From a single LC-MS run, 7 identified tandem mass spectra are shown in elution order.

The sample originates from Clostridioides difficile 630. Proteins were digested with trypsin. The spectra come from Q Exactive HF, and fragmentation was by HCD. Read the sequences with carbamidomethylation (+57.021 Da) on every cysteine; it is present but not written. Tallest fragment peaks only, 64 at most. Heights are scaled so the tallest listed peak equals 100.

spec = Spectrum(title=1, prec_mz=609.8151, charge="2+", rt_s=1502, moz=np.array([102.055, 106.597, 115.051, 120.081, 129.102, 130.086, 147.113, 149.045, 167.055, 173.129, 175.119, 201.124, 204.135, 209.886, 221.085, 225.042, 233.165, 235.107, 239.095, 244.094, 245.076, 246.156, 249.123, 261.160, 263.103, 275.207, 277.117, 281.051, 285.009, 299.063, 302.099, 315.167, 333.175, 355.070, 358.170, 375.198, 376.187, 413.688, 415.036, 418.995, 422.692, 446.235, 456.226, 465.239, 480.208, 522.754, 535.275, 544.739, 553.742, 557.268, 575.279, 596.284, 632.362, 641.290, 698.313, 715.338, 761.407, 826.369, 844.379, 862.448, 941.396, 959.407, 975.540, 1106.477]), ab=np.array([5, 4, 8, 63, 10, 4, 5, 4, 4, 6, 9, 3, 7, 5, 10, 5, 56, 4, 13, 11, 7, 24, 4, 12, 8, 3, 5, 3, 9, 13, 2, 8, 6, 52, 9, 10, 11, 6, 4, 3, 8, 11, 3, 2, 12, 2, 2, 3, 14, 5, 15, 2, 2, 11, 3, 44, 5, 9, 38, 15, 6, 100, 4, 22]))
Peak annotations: y_1 at 147.11, y_2 at 275.21, y_5 at 632.36, y_6 at 761.41, y_7 at 862.45, y_8 at 975.54, b_2 at 115.05, b_3 at 244.09, y_1-H2O at 129.10, y_1-NH3 at 130.09, Imm-E at 102.06
Call: GGELTEDELKK (90%)

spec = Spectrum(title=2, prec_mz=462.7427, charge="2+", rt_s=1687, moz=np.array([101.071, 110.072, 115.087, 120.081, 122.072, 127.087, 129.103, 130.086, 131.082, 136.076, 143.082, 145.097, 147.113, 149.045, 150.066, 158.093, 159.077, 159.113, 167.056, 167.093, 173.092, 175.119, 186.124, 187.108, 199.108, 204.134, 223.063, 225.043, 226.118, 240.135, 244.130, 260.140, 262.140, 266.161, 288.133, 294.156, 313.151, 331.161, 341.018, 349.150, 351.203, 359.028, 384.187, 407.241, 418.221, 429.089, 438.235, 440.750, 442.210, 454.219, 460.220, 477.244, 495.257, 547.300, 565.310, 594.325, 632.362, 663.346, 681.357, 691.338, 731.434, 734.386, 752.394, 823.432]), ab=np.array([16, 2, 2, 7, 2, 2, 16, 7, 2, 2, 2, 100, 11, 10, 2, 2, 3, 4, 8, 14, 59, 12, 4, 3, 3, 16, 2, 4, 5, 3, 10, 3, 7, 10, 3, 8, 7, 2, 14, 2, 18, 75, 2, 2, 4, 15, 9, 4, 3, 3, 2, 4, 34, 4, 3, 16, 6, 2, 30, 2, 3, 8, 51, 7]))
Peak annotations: y_1 at 147.11, y_2 at 204.13, y_3 at 351.20, y_4 at 438.24, y_5 at 495.26, y_6 at 594.33, y_7 at 681.36, y_8 at 752.39, y_9 at 823.43, b_2 at 173.09, b_3 at 244.13, b_4 at 331.16, y_1-H2O at 129.10, y_1-NH3 at 130.09, y_2-H2O at 186.12, y_2-NH3 at 187.11, y_5-H2O at 477.24, y_7-H2O at 663.35, y_8-H2O at 734.39, b_3-H2O at 226.12, b_4-H2O at 313.15, a_2 at 145.10, AA-CO internal at 115.09, AS-CO internal at 131.08, AA internal at 143.08, AS internal at 159.08, GSFG internal at 349.15, Imm-F at 120.08
Call: TAASVGSFGK (99%)

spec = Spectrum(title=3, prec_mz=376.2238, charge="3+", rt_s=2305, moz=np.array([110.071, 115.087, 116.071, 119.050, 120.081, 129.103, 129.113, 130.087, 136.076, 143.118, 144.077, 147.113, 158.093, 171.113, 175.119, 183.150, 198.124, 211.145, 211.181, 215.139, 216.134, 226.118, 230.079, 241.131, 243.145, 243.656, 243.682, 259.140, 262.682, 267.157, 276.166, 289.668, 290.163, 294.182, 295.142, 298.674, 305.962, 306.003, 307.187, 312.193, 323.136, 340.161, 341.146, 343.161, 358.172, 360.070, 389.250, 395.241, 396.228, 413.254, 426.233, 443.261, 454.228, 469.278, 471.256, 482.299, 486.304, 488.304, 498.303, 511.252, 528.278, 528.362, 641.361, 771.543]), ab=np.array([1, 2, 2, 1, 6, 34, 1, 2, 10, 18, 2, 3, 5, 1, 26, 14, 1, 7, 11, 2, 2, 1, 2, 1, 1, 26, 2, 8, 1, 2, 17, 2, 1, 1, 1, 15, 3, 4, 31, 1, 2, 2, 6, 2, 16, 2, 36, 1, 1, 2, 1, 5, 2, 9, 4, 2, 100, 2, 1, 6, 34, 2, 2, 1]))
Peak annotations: y_1 at 175.12, y_2 at 276.17, y_3 at 389.25, y_4 at 486.30, y_4 2+ at 243.66, b_2 at 171.11, b_4 at 413.25, b_5 at 528.28, b_6 at 641.36, y_1-NH3 at 158.09, y_2-NH3 at 259.14, y_4-NH3 at 469.28, b_4-H2O at 395.24, b_4-NH3 at 396.23, b_4-H2O 2+ at 198.12, b_5-NH3 at 511.25, a_2 at 143.12, LP-CO internal at 183.15, LP internal at 211.15, LT internal at 215.14, ND internal at 230.08, KN internal at 243.15, PLT-H2O internal at 294.18, PLT internal at 312.19, NDL internal at 343.16, KND internal at 358.17, IKND internal at 471.26, Imm-R at 129.11
Call: GIKNDLPLTR (99%)

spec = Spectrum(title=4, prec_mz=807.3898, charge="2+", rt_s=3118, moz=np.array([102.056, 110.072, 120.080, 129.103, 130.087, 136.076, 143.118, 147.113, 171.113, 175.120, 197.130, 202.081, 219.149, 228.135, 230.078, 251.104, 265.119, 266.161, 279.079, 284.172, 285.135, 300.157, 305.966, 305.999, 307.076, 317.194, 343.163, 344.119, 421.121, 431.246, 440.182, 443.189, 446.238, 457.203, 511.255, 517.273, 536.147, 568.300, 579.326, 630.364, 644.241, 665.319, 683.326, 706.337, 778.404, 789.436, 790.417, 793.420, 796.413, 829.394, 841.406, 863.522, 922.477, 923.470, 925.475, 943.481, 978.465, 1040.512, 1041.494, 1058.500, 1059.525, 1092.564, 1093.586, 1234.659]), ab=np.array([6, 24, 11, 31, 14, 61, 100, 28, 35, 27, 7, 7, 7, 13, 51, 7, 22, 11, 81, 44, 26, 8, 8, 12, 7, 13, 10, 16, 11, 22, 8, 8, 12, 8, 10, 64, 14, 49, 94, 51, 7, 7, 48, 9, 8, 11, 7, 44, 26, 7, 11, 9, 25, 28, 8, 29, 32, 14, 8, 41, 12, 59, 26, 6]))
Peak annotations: y_1 at 147.11, y_2 at 284.17, y_3 at 431.25, y_4 at 568.30, y_5 at 683.33, y_6 at 796.41, y_7 at 943.48, y_8 at 1058.50, b_2 at 228.14, b_3 at 343.16, b_4 at 457.20, y_1-H2O at 129.10, y_1-NH3 at 130.09, y_2-H2O at 266.16, y_5-H2O at 665.32, y_6-H2O at 778.40, y_7-H2O at 925.48, y_8-NH3 at 1041.49, b_4-NH3 at 440.18, NDN internal at 344.12, NDNV internal at 443.19, Imm-H at 110.07, Imm-F at 120.08
Call: INDNVDFLDHFHK (99%)

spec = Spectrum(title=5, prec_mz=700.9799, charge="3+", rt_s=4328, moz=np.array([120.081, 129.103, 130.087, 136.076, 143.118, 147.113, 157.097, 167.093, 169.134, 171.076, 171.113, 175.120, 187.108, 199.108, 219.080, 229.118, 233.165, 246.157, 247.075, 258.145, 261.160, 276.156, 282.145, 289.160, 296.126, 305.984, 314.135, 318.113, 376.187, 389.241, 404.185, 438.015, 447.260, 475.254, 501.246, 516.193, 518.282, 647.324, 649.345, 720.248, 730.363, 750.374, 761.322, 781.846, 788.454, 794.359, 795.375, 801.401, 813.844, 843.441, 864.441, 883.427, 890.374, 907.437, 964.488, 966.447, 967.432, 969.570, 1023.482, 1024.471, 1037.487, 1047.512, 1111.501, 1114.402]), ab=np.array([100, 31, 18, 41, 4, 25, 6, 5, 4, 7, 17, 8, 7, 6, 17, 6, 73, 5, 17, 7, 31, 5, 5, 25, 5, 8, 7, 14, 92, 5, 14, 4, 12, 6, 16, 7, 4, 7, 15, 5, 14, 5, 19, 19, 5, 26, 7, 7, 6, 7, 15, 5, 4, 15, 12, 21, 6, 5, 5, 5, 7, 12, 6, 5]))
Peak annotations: y_1 at 147.11, y_2 at 276.16, y_3 at 389.24, y_4 at 518.28, y_5 at 647.32, y_6 at 794.36, y_7 at 907.44, y_9 at 1111.50, y_14 2+ at 813.84, b_2 at 261.16, b_3 at 376.19, b_4 at 475.25, y_1-H2O at 129.10, y_1-NH3 at 130.09, y_2-H2O at 258.15, y_6-CH4SO at 730.36, y_7-CH4SO at 843.44, y_14-CH4SO 2+ at 781.85, a_2 at 233.17, a_4 at 447.26, PT-CO internal at 171.11, PT internal at 199.11, ID internal at 229.12, PTD-H2O internal at 296.13, PTD internal at 314.14, PTDSD internal at 516.19, Imm-F at 120.08
Call: FIDVPTDSDGM(+15.99)IM(+15.99)EELEK (99%)

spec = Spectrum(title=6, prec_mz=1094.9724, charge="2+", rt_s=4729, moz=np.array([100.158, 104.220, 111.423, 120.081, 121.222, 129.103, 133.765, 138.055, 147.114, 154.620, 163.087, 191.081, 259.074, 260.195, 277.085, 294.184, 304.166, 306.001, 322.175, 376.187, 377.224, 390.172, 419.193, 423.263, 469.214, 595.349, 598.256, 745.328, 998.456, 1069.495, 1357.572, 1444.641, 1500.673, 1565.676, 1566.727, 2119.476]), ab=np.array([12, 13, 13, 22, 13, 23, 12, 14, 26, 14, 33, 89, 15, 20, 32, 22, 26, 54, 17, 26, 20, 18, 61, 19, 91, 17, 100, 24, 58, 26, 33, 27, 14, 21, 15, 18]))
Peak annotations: y_1 at 147.11, y_2 at 260.20, y_3 at 423.26, y_5 at 595.35, y_9 at 998.46, y_10 at 1069.50, y_13 at 1357.57, y_14 at 1444.64, b_3 at 322.18, b_4 at 469.21, b_5 at 598.26, b_6 at 745.33, y_1-H2O at 129.10, b_2-H2O at 191.08, b_3-H2O at 304.17, a_3 at 294.18, M(+15.99)E-H2O internal at 259.07, M(+15.99)E internal at 277.09, LM(+15.99)E internal at 390.17, Imm-F at 120.08
Call: (-17.03)-QPLM(+15.99)EFSGACAGCGETAYIK (99%)

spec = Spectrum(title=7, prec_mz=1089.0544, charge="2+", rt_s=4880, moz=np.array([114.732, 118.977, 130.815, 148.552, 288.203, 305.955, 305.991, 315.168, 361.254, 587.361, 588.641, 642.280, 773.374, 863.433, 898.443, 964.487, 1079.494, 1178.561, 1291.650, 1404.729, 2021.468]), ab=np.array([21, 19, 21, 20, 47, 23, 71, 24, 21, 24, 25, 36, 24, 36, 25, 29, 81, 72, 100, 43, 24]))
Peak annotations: y_2 at 288.20, y_8 at 863.43, y_9 at 964.49, y_10 at 1079.49, y_11 at 1178.56, y_12 at 1291.65, y_13 at 1404.73, b_3 at 315.17, b_7 at 773.37, b_6-H2O at 642.28
Call: NSIESELIIVDTGSTDNTIR (90%)